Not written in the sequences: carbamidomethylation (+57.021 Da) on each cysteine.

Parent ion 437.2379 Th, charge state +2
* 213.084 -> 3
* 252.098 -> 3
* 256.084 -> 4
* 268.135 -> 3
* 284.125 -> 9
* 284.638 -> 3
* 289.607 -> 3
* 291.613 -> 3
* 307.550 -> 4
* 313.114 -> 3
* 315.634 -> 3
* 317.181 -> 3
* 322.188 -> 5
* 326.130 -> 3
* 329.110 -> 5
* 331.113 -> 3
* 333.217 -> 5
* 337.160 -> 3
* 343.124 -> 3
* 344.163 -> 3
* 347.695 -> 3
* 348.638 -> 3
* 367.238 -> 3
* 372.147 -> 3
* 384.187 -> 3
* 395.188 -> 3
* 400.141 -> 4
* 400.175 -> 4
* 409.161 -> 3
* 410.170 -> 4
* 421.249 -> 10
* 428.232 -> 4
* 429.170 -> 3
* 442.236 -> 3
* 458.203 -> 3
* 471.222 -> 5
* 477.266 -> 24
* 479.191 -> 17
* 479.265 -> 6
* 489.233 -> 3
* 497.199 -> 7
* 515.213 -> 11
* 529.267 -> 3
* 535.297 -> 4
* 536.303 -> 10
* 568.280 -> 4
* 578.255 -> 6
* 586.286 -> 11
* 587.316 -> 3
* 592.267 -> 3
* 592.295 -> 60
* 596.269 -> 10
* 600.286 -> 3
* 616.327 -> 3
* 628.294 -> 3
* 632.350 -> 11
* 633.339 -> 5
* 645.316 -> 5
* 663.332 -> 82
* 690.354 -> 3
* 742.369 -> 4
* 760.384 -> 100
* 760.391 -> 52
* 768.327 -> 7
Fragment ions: 333.217 -> y3 | 477.266 -> y5 | 592.295 -> y6 | 663.332 -> y7 | 760.384 -> y8 | 628.294 -> b7 | 645.316 -> y7-H2O | 742.369 -> y8-H2O | 428.232 -> precursor-H2O++ | 284.125 -> int(PAD) | 515.213 -> int(PADGSS)
Candidates, best first:
1. LPADGSSVK (0.99)
Modified residues: none
Precursor mass error: +1.0 ppm
Cleavages seen: 6 of 8
Protein's organism: Caulobacter vibrioides
Neutral mass: 872.461 Da
Stretches of unproven order: G5-S6, V8-K9

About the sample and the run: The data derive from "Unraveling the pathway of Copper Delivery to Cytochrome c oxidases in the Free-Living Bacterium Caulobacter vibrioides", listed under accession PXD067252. Sample: Caulobacter vibrioides NA1000. Experimental condition: strain: NA1000; material: whole cells. Enzymatic digestion was performed using trypsin. Instrument of acquisition: timsTOF Pro.